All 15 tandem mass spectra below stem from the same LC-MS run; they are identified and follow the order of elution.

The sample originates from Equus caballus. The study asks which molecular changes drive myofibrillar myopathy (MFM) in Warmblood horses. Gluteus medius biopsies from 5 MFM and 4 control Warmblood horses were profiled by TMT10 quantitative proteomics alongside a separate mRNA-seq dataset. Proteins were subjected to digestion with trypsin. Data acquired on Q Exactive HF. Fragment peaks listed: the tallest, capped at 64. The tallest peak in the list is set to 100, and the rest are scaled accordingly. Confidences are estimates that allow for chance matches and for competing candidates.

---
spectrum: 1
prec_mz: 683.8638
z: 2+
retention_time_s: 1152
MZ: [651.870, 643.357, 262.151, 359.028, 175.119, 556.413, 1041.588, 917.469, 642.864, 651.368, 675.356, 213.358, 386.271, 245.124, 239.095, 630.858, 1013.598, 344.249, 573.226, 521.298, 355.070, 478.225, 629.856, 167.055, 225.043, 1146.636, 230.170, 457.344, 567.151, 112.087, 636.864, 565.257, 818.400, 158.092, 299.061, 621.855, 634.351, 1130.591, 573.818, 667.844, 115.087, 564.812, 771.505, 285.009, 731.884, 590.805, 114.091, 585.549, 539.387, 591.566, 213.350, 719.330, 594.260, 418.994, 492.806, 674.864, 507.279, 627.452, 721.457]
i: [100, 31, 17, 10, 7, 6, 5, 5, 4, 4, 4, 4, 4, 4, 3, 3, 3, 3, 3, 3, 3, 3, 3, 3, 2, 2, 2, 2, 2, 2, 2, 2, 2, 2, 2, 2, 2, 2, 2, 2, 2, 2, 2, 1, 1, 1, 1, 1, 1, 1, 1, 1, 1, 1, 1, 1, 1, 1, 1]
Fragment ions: Imm-R-17 (112.087), y1-17 (158.092), y1 (175.119), cleaved tag (230.170), y2-17 (245.124), y2 (262.151), b1 (386.271), a2 (457.344), y4 (478.225), a3 (556.413), y5 (565.257), prec-64^2 (651.870), prec-18^2 (674.864), prec-17^2 (675.356), y7-64 (719.330), y8-64 (818.400), y9-64 (917.469), b8-64 (1041.588)
Call: (+229.16)-RVVAM(+15.99)SSESR (prob. 0.99)
Chemical formula: C52[13C]4H100N17[15N]O19S | Precursor error: -7.8 ppm | Bonds covered: 5 of 9 | Measured neutral mass: 1365.713 Da | Residues the ladder does not order: V2-M5, S7-E8

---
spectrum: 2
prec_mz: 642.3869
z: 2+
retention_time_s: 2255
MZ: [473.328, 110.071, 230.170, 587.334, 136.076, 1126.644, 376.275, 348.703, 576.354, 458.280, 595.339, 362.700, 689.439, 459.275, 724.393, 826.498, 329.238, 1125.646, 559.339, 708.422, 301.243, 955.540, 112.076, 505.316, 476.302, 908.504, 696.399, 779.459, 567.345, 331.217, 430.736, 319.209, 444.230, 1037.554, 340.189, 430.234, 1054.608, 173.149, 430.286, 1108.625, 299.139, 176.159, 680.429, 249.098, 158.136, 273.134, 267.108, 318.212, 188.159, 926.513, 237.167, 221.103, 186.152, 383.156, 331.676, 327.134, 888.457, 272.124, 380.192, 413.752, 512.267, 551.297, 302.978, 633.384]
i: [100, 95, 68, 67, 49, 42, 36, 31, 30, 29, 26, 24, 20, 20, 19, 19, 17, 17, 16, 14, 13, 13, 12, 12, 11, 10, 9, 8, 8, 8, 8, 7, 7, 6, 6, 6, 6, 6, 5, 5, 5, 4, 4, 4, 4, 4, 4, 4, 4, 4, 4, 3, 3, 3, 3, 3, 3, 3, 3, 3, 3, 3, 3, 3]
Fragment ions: Imm-H (110.071), cleaved tag (230.170), a1 (301.243), b1 (329.238), y1 (376.275), internal EHL (380.192), y5^2 (413.752), a2 (430.286), b2 (458.280), y2 (505.316), a3 (567.345), y3 (576.354), b3 (595.339), prec-18^2 (633.384), a4 (680.429), y4 (689.439), b4 (708.422), b5 (779.459), y5 (826.498), b6 (908.504), y6 (955.540)
Call: (+229.16)-VEHLAEK(+229.16) (prob. 0.99)
Chemical formula: C52[13C]8H100N12[15N]2O16 | Precursor error: -4.5 ppm | Bonds covered: 6 of 6 | Measured neutral mass: 1282.759 Da | Residues the ladder does not order: none

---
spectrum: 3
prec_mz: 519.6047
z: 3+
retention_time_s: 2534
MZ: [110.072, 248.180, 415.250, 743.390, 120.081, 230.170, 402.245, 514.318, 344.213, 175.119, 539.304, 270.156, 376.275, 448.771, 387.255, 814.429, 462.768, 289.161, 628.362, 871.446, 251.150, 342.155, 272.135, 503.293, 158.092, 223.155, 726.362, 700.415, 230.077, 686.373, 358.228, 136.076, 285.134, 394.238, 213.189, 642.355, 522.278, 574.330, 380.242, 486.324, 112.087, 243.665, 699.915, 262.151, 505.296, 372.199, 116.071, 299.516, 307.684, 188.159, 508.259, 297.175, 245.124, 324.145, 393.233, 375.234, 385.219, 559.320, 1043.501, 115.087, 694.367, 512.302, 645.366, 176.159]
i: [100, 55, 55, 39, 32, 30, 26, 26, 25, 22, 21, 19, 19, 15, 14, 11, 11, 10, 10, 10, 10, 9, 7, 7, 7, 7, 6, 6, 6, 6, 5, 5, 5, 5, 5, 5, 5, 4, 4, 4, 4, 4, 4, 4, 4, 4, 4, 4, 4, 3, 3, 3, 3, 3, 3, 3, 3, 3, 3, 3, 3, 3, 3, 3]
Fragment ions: Imm-H (110.072), Imm-R-17 (112.087), Imm-F (120.081), y1-17 (158.092), y1 (175.119), internal HL-28 (223.155), internal ND (230.077), cleaved tag (230.170), internal HL (251.150), y4^2 (270.156), y2-17 (272.135), internal FH (285.134), y2 (289.161), internal GFH (342.155), b1 (344.213), y6^2 (372.199), y3-17 (385.219), a2 (387.255), y3 (402.245), b2 (415.250), a3 (486.324), b3 (514.318), y4-17 (522.278), y4 (539.304), b4 (628.362), y5 (686.373), b5-17 (726.362), b5 (743.390), b6 (814.429), b7 (871.446), y9 (1043.501)
Call: (+229.16)-NAVNDAGFHLNR (prob. 0.99)
Chemical formula: C64[13C]4H106N21[15N]O20 | Precursor error: -8.7 ppm | Bonds covered: 11 of 11 | Measured neutral mass: 1555.792 Da | Residues the ladder does not order: none

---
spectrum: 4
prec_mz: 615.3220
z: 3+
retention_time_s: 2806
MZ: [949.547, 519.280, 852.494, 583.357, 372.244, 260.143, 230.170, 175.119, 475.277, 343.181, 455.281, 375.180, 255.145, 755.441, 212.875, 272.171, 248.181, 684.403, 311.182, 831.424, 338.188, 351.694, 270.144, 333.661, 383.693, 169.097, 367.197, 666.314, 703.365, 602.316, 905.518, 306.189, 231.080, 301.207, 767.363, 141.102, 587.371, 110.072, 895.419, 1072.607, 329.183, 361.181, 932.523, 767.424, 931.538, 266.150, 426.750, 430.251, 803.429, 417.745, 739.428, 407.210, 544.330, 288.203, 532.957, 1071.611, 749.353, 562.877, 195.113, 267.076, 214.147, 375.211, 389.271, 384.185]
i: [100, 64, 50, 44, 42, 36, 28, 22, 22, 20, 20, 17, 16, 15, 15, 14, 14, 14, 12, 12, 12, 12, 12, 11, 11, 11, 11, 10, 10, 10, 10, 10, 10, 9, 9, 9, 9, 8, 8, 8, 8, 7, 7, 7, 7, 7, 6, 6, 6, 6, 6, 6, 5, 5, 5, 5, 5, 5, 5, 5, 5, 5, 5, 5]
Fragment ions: internal PA-28 (141.102), internal PA (169.097), y1 (175.119), internal PP (195.113), cleaved tag (230.170), y2-17 (255.145), internal PPA (266.150), internal PAT (270.144), y2 (272.171), b1 (301.207), internal PPAT (367.197), b2 (372.244), y8-18^2 (417.745), y8^2 (426.750), b3-64 (455.281), y9^2 (475.277), b3 (519.280), y5 (583.357), b4-64 (602.316), b4 (666.314), y6 (684.403), b5-64 (703.365), b5-18 (749.353), y7 (755.441), b5 (767.363), b6-64 (831.424), y8 (852.494), b6 (895.419), y9-18 (931.538), y9-17 (932.523), y9 (949.547)
Call: (+229.16)-AAM(+15.99)M(+15.99)TQPPATPTLPR (prob. 0.99)
Chemical formula: C76[13C]4H135N20[15N]O24S2 | Precursor error: -5.0 ppm | Bonds covered: 12 of 14 | Measured neutral mass: 1842.944 Da | Residues the ladder does not order: P11-L13

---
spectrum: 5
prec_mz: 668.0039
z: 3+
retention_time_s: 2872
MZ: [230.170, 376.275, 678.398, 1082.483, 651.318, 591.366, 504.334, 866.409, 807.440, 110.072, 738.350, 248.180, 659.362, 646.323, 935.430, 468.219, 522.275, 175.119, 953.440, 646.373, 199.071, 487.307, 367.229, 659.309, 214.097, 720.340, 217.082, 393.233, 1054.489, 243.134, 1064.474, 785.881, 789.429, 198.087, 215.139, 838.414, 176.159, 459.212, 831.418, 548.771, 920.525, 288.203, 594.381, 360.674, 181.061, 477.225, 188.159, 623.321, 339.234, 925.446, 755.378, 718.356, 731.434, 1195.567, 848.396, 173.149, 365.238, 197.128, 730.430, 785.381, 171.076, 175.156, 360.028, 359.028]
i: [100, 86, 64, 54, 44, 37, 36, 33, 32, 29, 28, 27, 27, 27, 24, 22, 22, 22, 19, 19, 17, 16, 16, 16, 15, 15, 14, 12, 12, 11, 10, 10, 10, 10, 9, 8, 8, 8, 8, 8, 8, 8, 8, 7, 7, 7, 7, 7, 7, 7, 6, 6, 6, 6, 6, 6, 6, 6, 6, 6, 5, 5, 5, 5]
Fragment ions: internal ES-18 (199.071), internal EL-28 (215.139), internal ES (217.082), cleaved tag (230.170), internal EL (243.134), a1 (365.238), y1 (376.275), b1 (393.233), y2-17 (487.307), y2 (504.334), b2 (522.275), y3 (591.366), a3 (623.321), b3 (651.318), y4 (678.398), b4-18 (720.340), b4 (738.350), y5-18 (789.429), y5 (807.440), a5 (838.414), b5-18 (848.396), b5 (866.409), y6 (920.525), a6 (925.446), b6-18 (935.430), b6 (953.440), a7 (1054.489), b7-18 (1064.474), b7 (1082.483), b8 (1195.567)
Call: (+229.16)-YEESQSELESSQK(+229.16) (prob. 0.99)
Chemical formula: C79[13C]8H138N18[15N]2O33 | Precursor error: -2.3 ppm | Bonds covered: 12 of 12 | Measured neutral mass: 2000.990 Da | Residues the ladder does not order: none

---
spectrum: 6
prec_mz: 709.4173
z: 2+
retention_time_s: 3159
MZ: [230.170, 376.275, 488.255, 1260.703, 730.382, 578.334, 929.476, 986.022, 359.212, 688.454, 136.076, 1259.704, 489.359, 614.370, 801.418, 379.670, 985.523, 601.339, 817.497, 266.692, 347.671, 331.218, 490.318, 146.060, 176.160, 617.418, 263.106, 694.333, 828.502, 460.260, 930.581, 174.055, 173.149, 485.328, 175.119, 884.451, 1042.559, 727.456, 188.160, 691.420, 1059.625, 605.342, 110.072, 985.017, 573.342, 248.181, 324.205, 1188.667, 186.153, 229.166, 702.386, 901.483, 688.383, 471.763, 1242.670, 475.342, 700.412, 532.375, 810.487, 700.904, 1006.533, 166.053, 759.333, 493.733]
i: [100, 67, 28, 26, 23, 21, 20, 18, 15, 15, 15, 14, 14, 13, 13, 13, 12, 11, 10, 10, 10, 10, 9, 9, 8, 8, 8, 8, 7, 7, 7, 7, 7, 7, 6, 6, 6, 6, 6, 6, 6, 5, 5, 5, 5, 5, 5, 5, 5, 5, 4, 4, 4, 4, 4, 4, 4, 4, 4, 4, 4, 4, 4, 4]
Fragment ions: cleaved tag (230.170), a1 (331.218), b1 (359.212), y1 (376.275), a2 (460.260), b2 (488.255), y2 (489.359), a3 (573.342), b3 (601.339), y3 (617.418), y4 (688.454), prec-18^2 (700.412), prec-17^2 (700.904), a4 (702.386), b4 (730.382), b5 (801.418), y5 (817.497), a6 (901.483), b6 (929.476), y6 (930.581), b7 (1042.559), y7 (1059.625)
Call: (+229.16)-EEIEAQIK(+229.16) (prob. 0.98)
Chemical formula: C57[13C]8H110N12[15N]2O20 | Precursor error: -2.1 ppm | Bonds covered: 7 of 7 | Measured neutral mass: 1416.820 Da | Residues the ladder does not order: none

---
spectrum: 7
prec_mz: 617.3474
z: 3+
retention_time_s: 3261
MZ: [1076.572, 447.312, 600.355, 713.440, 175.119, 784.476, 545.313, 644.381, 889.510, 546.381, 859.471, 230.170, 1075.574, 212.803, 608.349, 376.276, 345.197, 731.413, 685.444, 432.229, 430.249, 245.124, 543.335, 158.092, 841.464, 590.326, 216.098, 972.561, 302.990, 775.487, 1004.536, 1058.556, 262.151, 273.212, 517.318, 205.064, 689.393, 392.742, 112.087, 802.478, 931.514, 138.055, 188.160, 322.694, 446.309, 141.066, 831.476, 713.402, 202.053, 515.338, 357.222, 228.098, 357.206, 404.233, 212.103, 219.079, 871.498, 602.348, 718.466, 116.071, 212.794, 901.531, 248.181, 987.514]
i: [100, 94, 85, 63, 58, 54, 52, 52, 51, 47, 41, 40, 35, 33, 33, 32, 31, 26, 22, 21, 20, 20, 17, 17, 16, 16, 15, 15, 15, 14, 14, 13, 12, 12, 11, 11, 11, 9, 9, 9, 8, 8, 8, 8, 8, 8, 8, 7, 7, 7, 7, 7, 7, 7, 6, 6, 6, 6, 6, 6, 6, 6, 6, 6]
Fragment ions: cleaved tag (230.170), a1 (273.212), y1 (376.276), b2 (430.249), y2 (447.312), a3 (515.338), b3 (543.335), y3 (546.381), b4 (600.355), a5 (685.444), b5 (713.440), y5 (718.466), y6 (775.487), b6 (784.476), y8-18 (901.531), b7 (931.514), b9 (1075.574)
Call: (+229.16)-AEIGIAM(+15.99)GSGTAVAK(+229.16) (prob. 0.99)
Chemical formula: C74[13C]8H142N18[15N]2O25S | Precursor error: -9.8 ppm | Bonds covered: 11 of 14 | Measured neutral mass: 1849.020 Da | Residues the ladder does not order: A1-E2, G8-S9, T11-A12
Apparently also in the isolation window: (+229.16)-DSLVSQLSR (2+), giving y1 (175.119), y2 (262.151), b2 (432.229), b3 (545.313), y5 (590.326), b4 (644.381), y6 (689.393), b5 (731.413), y7 (802.478), b6 (859.471), y8 (889.510), b7 (972.561)

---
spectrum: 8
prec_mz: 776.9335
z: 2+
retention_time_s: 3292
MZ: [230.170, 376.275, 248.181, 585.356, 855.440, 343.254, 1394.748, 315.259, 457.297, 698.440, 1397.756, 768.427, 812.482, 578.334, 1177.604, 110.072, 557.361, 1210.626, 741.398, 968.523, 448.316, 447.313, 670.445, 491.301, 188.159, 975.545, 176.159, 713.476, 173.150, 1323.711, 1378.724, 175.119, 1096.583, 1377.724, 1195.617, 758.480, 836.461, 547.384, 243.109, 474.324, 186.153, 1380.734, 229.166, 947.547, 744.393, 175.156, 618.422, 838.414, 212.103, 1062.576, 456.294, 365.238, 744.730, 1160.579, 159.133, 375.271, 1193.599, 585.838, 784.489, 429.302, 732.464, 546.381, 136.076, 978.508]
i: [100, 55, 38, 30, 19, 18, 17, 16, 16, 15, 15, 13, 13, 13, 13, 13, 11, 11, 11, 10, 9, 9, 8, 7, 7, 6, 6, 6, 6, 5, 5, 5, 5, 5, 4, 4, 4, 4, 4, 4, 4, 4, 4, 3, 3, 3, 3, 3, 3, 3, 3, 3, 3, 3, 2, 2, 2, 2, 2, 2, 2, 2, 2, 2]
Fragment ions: Imm-Y (136.076), cleaved tag (230.170), internal NQ (243.109), a1 (315.259), b1 (343.254), y1 (376.275), a2 (429.302), b2 (457.297), y2 (491.301), a3 (557.361), y3 (578.334), b3 (585.356), a4 (670.445), b4 (698.440), y4 (741.398), prec-17^2 (768.427), a5 (784.489), b5 (812.482), y5-17 (838.414), y5 (855.440), a6 (947.547), y6 (968.523), b6 (975.545), b7 (1062.576), y7 (1096.583), b8-17 (1160.579), b8 (1177.604), y8-17 (1193.599), y8 (1210.626)
Call: (+229.16)-LNQINYSDK(+229.16) (prob. 0.99)
Chemical formula: C63[13C]8H115N15[15N]2O21 | Precursor error: -8.9 ppm | Bonds covered: 8 of 8 | Measured neutral mass: 1551.852 Da | Residues the ladder does not order: none

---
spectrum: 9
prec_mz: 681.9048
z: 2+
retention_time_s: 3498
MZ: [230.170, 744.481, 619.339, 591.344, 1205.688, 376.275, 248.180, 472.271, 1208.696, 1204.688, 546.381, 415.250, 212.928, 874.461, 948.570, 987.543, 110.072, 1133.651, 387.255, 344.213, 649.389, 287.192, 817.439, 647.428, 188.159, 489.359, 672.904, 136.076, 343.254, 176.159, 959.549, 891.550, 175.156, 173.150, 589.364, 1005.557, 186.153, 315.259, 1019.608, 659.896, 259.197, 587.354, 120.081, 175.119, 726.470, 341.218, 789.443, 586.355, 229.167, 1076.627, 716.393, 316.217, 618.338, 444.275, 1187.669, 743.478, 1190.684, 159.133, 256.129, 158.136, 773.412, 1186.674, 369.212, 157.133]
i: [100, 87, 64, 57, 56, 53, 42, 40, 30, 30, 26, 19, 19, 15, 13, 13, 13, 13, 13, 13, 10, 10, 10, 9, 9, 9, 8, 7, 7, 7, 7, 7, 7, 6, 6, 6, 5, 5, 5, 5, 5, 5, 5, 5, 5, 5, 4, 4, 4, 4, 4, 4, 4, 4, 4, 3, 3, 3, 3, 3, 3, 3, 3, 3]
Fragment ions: Imm-F (120.081), cleaved tag (230.170), internal PTG (256.129), a1 (259.197), b1 (287.192), a2 (316.217), b2 (344.213), internal PTGL (369.212), y1 (376.275), a3 (387.255), b3 (415.250), a4 (444.275), b4 (472.271), y2 (489.359), y3 (546.381), a5 (591.344), b5 (619.339), y4 (647.428), prec-18^2 (672.904), b6 (716.393), y5-18 (726.470), y5 (744.481), a7 (789.443), b7 (817.439), b8 (874.461), y6 (891.550), y7 (948.570), a9 (959.549), b9 (987.543), y8 (1019.608), y9 (1076.627)
Call: (+229.16)-GGAGFPTGLK(+229.16) (prob. 0.99)
Chemical formula: C57[13C]8H105N13[15N]2O16 | Precursor error: -9.0 ppm | Bonds covered: 9 of 9 | Measured neutral mass: 1361.795 Da | Residues the ladder does not order: none

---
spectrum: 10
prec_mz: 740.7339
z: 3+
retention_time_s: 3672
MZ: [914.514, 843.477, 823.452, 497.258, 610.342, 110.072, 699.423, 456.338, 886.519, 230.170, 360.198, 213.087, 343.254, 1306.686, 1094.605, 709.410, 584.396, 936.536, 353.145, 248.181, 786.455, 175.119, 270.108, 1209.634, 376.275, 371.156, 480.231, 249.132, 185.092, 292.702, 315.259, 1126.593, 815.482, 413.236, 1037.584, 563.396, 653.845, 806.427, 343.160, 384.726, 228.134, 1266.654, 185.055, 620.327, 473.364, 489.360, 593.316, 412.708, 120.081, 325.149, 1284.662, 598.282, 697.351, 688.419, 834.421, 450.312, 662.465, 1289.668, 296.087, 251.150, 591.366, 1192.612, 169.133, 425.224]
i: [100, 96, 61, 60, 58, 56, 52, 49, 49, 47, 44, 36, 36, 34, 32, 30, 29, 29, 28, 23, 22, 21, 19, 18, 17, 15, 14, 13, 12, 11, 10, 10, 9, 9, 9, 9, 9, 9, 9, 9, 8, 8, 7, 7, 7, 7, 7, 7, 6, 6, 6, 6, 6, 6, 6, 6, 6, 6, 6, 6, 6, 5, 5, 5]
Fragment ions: Imm-H (110.072), y1 (175.119), internal PD-28 (185.092), internal PD (213.087), internal LN (228.134), cleaved tag (230.170), y4^2 (249.132), internal IH (251.150), internal PDG (270.108), a1 (315.259), b1 (343.254), y3 (360.198), internal PDGT (371.156), b2 (456.338), y4-17 (480.231), y4 (497.258), b3 (584.396), y5-17 (593.316), internal PDGTLN (598.282), y5 (610.342), y12^2 (653.845), b4 (699.423), y6 (709.410), b5 (786.455), y7-17 (806.427), a6 (815.482), y7 (823.452), b6 (843.477), a7 (886.519), b7 (914.514), y8 (936.536), y9 (1037.584), y10 (1094.605), b9 (1126.593), y11-17 (1192.612), y11 (1209.634), b11-18 (1266.654), b11 (1284.662), y12-17 (1289.668), y12 (1306.686)
Call: (+229.16)-LLQDSGAPDGTLNVIHGQR (prob. 0.99)
Chemical formula: C92[13C]4H159N28[15N]O31 | Precursor error: -2.8 ppm | Bonds covered: 17 of 18 | Measured neutral mass: 2219.180 Da | Residues the ladder does not order: G17-Q18

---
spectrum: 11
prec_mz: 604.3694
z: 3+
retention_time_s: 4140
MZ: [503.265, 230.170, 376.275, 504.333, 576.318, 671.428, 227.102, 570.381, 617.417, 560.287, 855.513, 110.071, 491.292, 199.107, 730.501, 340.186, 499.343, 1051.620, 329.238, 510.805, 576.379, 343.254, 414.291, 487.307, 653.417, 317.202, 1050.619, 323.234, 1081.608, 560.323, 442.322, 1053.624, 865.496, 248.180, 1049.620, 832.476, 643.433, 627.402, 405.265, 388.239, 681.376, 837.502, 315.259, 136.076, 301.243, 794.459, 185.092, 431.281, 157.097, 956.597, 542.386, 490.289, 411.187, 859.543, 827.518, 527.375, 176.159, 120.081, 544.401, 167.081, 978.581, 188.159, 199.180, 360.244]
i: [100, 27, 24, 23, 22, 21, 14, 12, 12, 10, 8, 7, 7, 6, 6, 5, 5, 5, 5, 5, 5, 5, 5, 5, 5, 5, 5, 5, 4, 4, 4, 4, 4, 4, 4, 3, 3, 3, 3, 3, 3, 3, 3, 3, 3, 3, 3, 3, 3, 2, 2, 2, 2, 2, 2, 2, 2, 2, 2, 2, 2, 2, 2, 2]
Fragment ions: cleaved tag (230.170), a1 (301.243), b1 (329.238), internal PEL (340.186), y1 (376.275), internal PSPE (411.187), b2 (442.322), y2-17 (487.307), b3 (499.343), y2 (504.333), a4 (542.386), b4 (570.381), y3 (617.417), a5 (643.433), b5-18 (653.417), b5 (671.428), y4 (730.501), a7 (827.518), b7-18 (837.502), b7 (855.513), y5 (859.543), y6 (956.597), b9 (1081.608)
Call: (+229.16)-VLGATPSPELIQK(+229.16) (prob. 0.99)
Chemical formula: C77[13C]8H145N17[15N]2O23 | Precursor error: -5.9 ppm | Bonds covered: 11 of 12 | Measured neutral mass: 1810.086 Da | Residues the ladder does not order: P6-S7

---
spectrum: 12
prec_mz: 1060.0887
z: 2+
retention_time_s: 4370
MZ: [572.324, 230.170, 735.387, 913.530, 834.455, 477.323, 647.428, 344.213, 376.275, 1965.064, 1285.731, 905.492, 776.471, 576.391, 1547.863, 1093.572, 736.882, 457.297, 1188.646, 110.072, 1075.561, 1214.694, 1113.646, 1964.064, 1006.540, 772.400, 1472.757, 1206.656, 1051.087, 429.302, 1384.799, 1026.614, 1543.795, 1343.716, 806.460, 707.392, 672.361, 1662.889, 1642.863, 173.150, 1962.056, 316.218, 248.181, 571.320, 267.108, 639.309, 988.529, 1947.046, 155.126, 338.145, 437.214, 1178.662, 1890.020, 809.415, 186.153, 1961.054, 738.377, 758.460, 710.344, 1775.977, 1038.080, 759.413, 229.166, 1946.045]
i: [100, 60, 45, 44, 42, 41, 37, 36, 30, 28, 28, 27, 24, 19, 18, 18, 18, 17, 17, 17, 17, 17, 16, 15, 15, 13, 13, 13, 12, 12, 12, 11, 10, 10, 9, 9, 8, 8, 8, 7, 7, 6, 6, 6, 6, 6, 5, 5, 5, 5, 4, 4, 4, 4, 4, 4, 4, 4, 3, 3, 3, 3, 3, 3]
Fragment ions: Imm-H (110.072), cleaved tag (230.170), internal HE (267.108), a1 (316.218), internal HEA (338.145), b1 (344.213), y1 (376.275), a2 (429.302), internal HEAV (437.214), b2 (457.297), y2 (477.323), b3 (572.324), y3 (576.391), y4 (647.428), b10^2 (672.361), a4 (707.392), b4 (735.387), b11^2 (736.882), y5-18 (758.460), b12^2 (772.400), y5 (776.471), a5 (806.460), b5 (834.455), b6 (905.492), y6 (913.530), b7-18 (988.529), b7 (1006.540), y7 (1026.614), prec-18^2 (1051.087), b8-18 (1075.561), b8 (1093.572), y8 (1113.646), a9 (1178.662), b9-18 (1188.646), b9 (1206.656), y9 (1214.694), y10 (1285.731), b10 (1343.716), y11 (1384.799), b11 (1472.757), b12 (1543.795), y12 (1547.863), b13 (1642.863), y13 (1662.889), y14 (1775.977)
Call: (+229.16)-NLDYVATSIHEAVTK(+229.16) (prob. 0.99)
Chemical formula: C89[13C]8H157N21[15N]2O29 | Precursor error: -4.6 ppm | Bonds covered: 14 of 14 | Measured neutral mass: 2118.163 Da | Residues the ladder does not order: none

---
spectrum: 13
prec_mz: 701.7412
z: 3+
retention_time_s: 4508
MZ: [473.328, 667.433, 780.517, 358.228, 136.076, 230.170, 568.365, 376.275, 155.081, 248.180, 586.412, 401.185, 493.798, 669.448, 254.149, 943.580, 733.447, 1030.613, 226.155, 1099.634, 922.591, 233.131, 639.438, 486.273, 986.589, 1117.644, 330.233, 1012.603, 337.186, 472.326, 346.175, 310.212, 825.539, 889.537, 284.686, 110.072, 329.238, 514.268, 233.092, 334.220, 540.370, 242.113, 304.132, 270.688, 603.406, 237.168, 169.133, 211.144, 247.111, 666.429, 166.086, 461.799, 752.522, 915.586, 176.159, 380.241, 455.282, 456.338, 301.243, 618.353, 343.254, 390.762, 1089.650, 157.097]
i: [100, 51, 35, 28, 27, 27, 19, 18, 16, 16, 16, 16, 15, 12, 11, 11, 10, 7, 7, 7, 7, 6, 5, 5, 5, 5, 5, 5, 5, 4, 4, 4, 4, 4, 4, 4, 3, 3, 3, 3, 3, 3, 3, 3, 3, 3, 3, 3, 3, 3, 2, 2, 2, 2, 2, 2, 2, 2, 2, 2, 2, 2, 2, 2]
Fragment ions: Imm-Y (136.076), internal PG (155.081), internal GV (157.097), internal PL (211.144), cleaved tag (230.170), y2^2 (237.168), internal SPG (242.113), internal VM(+15.99) (247.111), internal PGV (254.149), internal GVM(+15.99) (304.132), internal PLV (310.212), a1 (330.233), b1 (358.228), y1 (376.275), internal PGVM(+15.99) (401.185), b2 (455.282), y7-64^2 (461.799), y2 (473.328), y7^2 (493.798), internal PGVM(+15.99)L (514.268), a3 (540.370), b3 (568.365), y3 (586.412), a4 (639.438), b4 (667.433), y4-64 (669.448), y4 (733.447), a5 (752.522), b5 (780.517), y6-64 (825.539), y6 (889.537), a6 (915.586), y7-64 (922.591), b6 (943.580), y7 (986.589), b7-18 (1012.603), b7 (1030.613), a8 (1089.650), b8-18 (1099.634), b8 (1117.644)
Call: (+229.16)-QPLVIYSSPGVM(+15.99)LPK(+229.16) (prob. 0.99)
Chemical formula: C92[13C]8H165N19[15N]2O25S | Precursor error: -9.4 ppm | Bonds covered: 13 of 14 | Measured neutral mass: 2102.202 Da | Residues the ladder does not order: G10-V11

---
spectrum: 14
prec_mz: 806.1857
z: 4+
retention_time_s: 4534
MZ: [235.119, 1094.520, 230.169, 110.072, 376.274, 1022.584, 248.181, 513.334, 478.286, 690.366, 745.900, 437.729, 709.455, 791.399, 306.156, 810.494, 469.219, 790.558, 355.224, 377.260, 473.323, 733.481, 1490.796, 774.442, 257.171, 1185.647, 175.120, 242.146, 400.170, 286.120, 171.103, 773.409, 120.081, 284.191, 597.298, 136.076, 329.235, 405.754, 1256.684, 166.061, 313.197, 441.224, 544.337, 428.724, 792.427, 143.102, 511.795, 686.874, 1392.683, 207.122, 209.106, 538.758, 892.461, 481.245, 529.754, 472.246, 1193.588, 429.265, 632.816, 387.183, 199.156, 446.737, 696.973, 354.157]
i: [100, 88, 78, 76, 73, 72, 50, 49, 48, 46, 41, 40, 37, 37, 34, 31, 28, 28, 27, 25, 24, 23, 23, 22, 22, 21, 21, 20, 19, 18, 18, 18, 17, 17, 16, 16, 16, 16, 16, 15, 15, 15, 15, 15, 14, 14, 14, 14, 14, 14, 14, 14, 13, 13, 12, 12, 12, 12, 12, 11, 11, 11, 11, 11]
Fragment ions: Imm-H (110.072), Imm-F (120.081), Imm-Y (136.076), internal PH-28 (207.122), cleaved tag (230.169), internal PH (235.119), y2^2 (257.171), internal PHA (306.156), y1 (376.274), y5^2 (405.754), internal PHAY (469.219), b2 (478.286), y7^2 (511.795), y2 (513.334), b4 (690.366), y4 (709.455), y11^2 (745.900), b5-18 (773.409), b6 (892.461), y7 (1022.584), b8 (1094.520), y8 (1185.647), b9 (1193.588), y9 (1256.684), b12 (1392.683), y11 (1490.796)
Call: (+229.16)-FTPDTTSDVAAGILIPHAYPDTPVHK(+229.16) (prob. 0.99)
Chemical formula: C142[13C]8H231N33[15N]2O43 | Precursor error: -1.2 ppm | Bonds covered: 14 of 25 | Measured neutral mass: 3220.714 Da | Residues the ladder does not order: F1-T2, P3-D4, S7-D8, A10-G12, P16-H17, P20-D21, P23-V24

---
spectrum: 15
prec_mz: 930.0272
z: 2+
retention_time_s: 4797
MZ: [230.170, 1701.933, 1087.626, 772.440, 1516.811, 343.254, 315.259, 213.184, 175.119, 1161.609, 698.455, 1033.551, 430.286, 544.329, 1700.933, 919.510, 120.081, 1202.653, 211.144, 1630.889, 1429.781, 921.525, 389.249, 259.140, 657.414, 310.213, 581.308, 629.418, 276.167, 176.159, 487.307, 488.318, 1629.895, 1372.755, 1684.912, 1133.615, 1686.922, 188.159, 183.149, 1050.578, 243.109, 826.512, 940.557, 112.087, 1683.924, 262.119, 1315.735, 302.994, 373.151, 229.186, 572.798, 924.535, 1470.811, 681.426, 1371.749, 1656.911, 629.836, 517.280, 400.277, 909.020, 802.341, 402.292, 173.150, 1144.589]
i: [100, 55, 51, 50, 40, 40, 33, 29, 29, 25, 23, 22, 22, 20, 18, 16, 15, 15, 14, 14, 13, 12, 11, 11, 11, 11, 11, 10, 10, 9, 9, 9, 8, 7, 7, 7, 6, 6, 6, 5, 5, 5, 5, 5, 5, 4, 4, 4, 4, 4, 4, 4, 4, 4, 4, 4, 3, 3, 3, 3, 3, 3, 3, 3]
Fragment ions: Imm-R-17 (112.087), Imm-F (120.081), y1 (175.119), internal PL-28 (183.149), internal PL (211.144), cleaved tag (230.170), internal NQ (243.109), y2-17 (259.140), internal FN (262.119), y2 (276.167), internal PLV (310.213), a1 (315.259), b1 (343.254), y3 (389.249), a2 (402.292), b2 (430.286), b3 (487.307), y4 (488.318), b4 (544.329), a5 (629.418), b5 (657.414), y6-17 (681.426), y6 (698.455), b6 (772.440), y7 (826.512), b7 (919.510), prec-17^2 (921.525), y8 (940.557), b8 (1033.551), y9 (1087.626), a9 (1133.615), b9-17 (1144.589), b9 (1161.609), y10 (1202.653), y11 (1315.735), b11 (1371.749), y12 (1372.755), y13 (1429.781), b12 (1470.811), y14 (1516.811)
Call: (+229.16)-LSGGIDFNQPLVITR (prob. 0.99)
Chemical formula: C81[13C]4H140N21[15N]O24 | Precursor error: -6.3 ppm | Bonds covered: 13 of 14 | Measured neutral mass: 1858.040 Da | Residues the ladder does not order: P10-L11